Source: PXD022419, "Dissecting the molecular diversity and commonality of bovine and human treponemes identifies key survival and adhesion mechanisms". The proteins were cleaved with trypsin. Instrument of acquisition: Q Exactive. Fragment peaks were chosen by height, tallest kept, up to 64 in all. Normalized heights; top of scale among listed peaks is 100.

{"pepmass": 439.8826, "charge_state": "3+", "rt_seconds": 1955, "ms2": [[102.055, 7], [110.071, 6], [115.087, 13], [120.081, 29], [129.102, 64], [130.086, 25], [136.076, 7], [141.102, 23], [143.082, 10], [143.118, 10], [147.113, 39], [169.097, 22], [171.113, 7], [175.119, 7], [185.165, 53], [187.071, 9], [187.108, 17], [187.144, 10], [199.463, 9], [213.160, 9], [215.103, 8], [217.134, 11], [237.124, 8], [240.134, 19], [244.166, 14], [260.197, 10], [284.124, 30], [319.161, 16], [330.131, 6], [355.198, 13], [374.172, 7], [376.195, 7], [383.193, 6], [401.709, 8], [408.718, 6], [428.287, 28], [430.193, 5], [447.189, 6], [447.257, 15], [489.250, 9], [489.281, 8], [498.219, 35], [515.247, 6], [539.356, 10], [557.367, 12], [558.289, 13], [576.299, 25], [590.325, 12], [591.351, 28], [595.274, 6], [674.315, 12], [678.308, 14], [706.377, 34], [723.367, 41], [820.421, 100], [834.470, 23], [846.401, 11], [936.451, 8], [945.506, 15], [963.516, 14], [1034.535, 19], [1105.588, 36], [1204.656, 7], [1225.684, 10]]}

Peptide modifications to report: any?
No modifications to list.

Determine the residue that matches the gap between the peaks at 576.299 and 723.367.
Observed 147.068, residue mass 147.068, matched to phenylalanine (F).

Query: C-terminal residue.
Lysine (K)

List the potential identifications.
  PADVDPFEKGDK - very strong

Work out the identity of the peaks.
147.113 is y1, 319.161 is y3, 447.257 is y4, 576.299 is y5, 723.367 is y6, 820.421 is y7, 169.097 is b2, 284.124 is b3, 383.193 is b4, 498.219 is b5, 595.274 is b6, 129.102 is y1-H2O, 130.086 is y1-NH3, 558.289 is y5-H2O, 401.709 is y7-H2O^2, 141.102 is a2, 355.198 is a4, 187.071 is AD internal, 187.108 is DV-CO internal, 215.103 is DV internal, 330.131 is DVD internal, 374.172 is PFE internal, 430.193 is EKGD internal, 674.315 is PFEKGD internal, 102.055 is immonium E, 120.081 is immonium F

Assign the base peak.
Peak m/z 820.421 -> y7: the last 7 residues (PFEKGDK), charge 1+.

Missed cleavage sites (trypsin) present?
No cut occurred after K9, so the count is 1.